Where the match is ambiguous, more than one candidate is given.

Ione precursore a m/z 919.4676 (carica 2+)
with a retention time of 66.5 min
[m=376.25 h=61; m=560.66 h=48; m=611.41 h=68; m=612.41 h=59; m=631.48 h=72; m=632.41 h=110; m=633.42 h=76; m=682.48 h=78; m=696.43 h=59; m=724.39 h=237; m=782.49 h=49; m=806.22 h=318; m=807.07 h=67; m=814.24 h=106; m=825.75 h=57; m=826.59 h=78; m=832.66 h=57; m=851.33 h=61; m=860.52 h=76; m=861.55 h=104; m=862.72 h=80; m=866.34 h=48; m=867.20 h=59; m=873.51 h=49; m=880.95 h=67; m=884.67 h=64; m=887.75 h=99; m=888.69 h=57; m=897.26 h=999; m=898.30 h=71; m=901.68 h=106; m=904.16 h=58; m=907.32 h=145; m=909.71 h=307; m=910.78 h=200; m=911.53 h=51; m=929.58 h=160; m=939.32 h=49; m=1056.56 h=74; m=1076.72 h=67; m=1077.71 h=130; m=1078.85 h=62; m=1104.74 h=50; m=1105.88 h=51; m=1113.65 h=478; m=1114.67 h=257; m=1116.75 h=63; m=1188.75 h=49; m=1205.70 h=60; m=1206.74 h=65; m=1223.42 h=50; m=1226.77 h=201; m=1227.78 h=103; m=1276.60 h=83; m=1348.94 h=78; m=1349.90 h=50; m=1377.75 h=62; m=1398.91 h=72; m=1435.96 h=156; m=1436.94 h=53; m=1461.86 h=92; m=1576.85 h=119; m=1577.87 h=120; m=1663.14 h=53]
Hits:
1. RMDNVVVDINELHQR (90%)
Molecular formula: C76H128N26O25S
Monoisotopic mass: 1836.9265 Da
Measured neutral mass: 1836.921 Da
Stretches of unproven order: R1-D3, N4-V7, I9-N10, E11-L12, H13-R15
Peak assignments: {"682.48": "y5", "814.24": "b7", "909.71": "y7", "929.58": "b8", "1205.70": "y10-NH3", "1398.91": "b12", "1435.96": "y12", "1436.94": "y12 13C"}

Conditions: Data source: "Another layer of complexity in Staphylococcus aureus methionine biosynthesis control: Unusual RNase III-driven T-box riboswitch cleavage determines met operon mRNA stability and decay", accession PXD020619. The sample comes from Staphylococcus aureus subsp. aureus str. Newman. Sample conditions: strain: Newman; material: cells; medium: chemically defined medium without methionine; treatment: methionine addition after methionine deprivation; dose: 10 mM methionine; time: 240 min after methionine addition; method: Orbitrap Elite, label-free. Enzyme: trypsin. Precursors were fragmented using CID. Fragments were measured at unit resolution, so match them within 0.5 m/z.